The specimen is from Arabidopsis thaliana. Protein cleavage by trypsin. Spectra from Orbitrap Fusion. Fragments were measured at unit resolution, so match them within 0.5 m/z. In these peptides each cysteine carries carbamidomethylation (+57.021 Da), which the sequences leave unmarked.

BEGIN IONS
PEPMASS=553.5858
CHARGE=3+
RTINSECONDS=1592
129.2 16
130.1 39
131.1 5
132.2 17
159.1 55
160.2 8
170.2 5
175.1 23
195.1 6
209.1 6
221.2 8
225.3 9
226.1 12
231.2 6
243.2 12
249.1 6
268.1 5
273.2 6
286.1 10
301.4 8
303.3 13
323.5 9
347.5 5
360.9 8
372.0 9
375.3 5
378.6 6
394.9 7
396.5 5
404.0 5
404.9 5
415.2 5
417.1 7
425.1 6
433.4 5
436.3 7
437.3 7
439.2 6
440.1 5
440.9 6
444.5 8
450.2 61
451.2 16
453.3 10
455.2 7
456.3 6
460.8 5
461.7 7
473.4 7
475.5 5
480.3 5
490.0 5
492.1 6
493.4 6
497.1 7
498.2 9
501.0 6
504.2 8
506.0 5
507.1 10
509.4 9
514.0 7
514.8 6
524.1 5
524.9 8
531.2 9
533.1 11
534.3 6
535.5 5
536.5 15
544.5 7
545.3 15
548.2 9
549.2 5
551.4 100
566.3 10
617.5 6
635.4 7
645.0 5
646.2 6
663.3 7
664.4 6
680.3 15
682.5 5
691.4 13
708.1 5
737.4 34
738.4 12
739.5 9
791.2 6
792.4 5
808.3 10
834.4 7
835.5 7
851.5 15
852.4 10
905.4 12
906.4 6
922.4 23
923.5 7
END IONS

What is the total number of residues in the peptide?
Its length is 13 residues.

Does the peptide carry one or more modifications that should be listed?
No, none to report.

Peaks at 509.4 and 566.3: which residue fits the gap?
Taking the difference yields 56.9, in agreement with glycine (G), residue mass 57.0.

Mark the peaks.
175.1  y1 +R
303.3  y2 +Q
450.2  y3 +F
551.4  y4 +T
737.4  y5 +W
851.5  y6 +N
243.2  b2 +NQ
509.4  b4 +EH
566.3  b5 +G
680.3  b6 +N
808.3  b7 +Q
922.4  b8 +N
461.7  b8^2
286.1  y2-17
226.1  b2-17
548.2  b5-18
905.4  b8-17
159.1  W immonium
451.2  y3+i
738.4  y5+i
852.4  y6+i
906.4  b8-17+i
923.5  b8+i

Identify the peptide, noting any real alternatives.
NQEHGNQNWTFQR
How sure: confident

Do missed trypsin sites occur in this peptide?
Count: 0.

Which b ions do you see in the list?
b2, b4, b5, b6, b7 and b8.